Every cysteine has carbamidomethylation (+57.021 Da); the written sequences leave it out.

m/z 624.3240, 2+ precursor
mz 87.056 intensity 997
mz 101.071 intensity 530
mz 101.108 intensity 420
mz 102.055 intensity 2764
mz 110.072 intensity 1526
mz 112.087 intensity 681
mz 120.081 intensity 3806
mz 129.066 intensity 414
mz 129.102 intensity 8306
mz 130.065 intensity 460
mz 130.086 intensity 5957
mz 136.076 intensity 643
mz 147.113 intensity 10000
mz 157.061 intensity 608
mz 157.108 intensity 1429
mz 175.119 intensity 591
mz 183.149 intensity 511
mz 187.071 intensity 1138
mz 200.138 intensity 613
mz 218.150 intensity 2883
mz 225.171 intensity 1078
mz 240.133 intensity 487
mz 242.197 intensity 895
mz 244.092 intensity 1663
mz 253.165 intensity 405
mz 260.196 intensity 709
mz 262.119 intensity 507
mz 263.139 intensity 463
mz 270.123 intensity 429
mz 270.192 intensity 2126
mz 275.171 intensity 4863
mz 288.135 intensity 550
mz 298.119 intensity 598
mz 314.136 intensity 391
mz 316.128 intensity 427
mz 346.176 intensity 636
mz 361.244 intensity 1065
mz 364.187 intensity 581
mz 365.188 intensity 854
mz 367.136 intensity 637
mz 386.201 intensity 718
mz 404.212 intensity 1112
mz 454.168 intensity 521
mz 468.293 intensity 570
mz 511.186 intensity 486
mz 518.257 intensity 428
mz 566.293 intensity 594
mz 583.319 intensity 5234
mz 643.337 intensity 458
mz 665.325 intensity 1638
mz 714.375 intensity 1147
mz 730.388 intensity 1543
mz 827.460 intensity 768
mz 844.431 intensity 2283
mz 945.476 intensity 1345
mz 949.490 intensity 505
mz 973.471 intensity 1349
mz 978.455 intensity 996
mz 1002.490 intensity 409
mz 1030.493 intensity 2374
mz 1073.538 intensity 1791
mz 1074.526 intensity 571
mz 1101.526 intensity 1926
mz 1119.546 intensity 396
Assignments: 87.056 = immonium N; 101.071 = internal GA-CO; 101.108 = immonium K; 102.055 = immonium E; 112.087 = immonium R-NH3; 120.081 = immonium F; 129.066 = internal GA; 129.102 = y(1)-H2O; 130.086 = y(1)-NH3; 147.113 = y(1); 187.071 = internal EG; 200.138 = y(2)-H2O; 218.150 = y(2); 242.197 = a(2); 244.092 = internal NE; 253.165 = b(2)-NH3; 262.119 = internal FN; 270.192 = b(2); 275.171 = y(3); 314.136 = internal PTD; 386.201 = y(4)-H2O; 404.212 = y(4); 468.293 = b(4); 518.257 = y(5); 566.293 = b(5)-NH3; 583.319 = b(5); 665.325 = y(6); 730.388 = b(6); 844.431 = b(7); 945.476 = a(8); 973.471 = b(8); 978.455 = y(9); 1030.493 = b(9); 1073.538 = a(10); 1101.526 = b(10)
Best hit: RLPTDFNEGAK
ID confidence: 99%
Also possible: none
Calculated mass: 1246.6306 Da | Precursor mass error: +2.3 ppm | Bonds covered: 8 of 10 | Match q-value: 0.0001 | From protein: Ferrichrome outer membrane transporter/phage receptor (fhuA, P06971) | Organism: Escherichia coli | Observed mass: 1246.633 Da | Order not fixed by the main ion series: R1-L2, P3-T4

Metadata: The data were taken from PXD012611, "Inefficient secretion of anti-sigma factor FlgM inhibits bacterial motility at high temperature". Source organism: Escherichia coli. Experimental condition: run type: fraction series; material: cells; pool: peptides of all growth temperatures (37°C and 42°C); extract: high pH reversed-phase peptide fraction. The sample was digested using trypsin. Acquired on Q Exactive.